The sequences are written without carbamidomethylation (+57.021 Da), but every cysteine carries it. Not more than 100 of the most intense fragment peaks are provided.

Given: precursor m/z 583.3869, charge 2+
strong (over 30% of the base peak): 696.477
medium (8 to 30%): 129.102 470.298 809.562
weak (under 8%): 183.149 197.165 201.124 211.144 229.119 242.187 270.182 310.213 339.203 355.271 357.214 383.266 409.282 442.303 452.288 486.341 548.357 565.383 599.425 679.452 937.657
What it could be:
1. DLKIPIVVRL: 0.99
PTMs: none | Theoretical neutral mass: 1164.7594 Da | Precursor error: -0.2 ppm | Explained intensity: 84% | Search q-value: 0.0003 | Measured neutral mass: 1164.759 Da
Ion assignments: {"y4": 486.341, "y5": 599.425, "y6": 696.477, "y7": 809.562, "y8": 937.657, "b2": 229.119, "b3": 357.214, "b4": 470.298, "y6-NH3": 679.452, "b3-H2O": 339.203, "b4-H2O": 452.288, "a2": 201.124, "a4": 442.303, "internal-IP-CO": 183.149, "internal-IP": 211.144, "internal-LK": 242.187, "internal-PIV": 310.213, "internal-LKI": 355.271, "internal-PIVV": 409.282, "internal-PIVVR": 565.383}

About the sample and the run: The sample was prepared from Caenorhabditis elegans. The digesting enzyme was chymotrypsin.